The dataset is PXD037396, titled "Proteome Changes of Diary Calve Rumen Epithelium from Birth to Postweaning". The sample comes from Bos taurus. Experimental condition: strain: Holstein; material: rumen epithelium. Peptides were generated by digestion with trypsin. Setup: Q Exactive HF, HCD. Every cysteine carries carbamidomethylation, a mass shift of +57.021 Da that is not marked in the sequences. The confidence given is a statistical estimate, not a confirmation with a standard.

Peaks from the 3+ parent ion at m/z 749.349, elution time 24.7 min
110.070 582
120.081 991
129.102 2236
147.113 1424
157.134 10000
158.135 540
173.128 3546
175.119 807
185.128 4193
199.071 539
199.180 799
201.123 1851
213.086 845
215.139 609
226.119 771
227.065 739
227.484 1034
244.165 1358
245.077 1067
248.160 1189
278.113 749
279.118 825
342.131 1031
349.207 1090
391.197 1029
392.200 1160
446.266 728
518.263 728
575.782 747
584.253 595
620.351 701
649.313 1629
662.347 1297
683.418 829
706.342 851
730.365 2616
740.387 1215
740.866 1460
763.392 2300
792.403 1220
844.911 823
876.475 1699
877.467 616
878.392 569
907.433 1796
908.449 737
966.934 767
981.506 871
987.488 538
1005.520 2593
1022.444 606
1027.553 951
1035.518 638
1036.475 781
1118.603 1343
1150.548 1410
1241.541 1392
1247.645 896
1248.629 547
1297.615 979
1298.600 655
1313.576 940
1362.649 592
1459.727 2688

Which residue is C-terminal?
Residue: lysine (K).

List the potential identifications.
AIEDEGGN[Deamidated]PDEIEITSEGNKK
Match confidence: 95%

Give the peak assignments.
| m/z | ion |
|---|---|
| 147.113 | y1 |
| 446.266 | y4 |
| 662.347 | y6 |
| 763.392 | y7 |
| 876.475 | y8 |
| 1005.520 | y9 |
| 1118.603 | y10 |
| 1247.645 | y11 |
| 1459.727 | y13 |
| 730.365 | y13²⁺ |
| 844.911 | y16²⁺ |
| 966.934 | y18²⁺ |
| 185.128 | b2 |
| 129.102 | y1-H2O |
| 1022.444 | y19-H2O²⁺ |
| 157.134 | a2 |
| 213.086 | int N[Deamidated]P |
| 215.139 | int IT |
| 227.065 | int ED-H2O |
| 245.077 | int ED |
| 342.131 | int PDE |
| 584.253 | int PDEIE |
| 158.135 | a2 iso1 |

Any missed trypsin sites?
The missed-cleavage count is 1, with no cut after K20.

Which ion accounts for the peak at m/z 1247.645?
The ion observed at m/z 1247.645 is y11. It represents the last 11 residues (EIEITSEGNKK), charge 1+.

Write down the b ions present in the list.
b2.

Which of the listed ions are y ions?
y1, y4, y6, y7, y8, y9, y10, y11, y13, y16 and y18.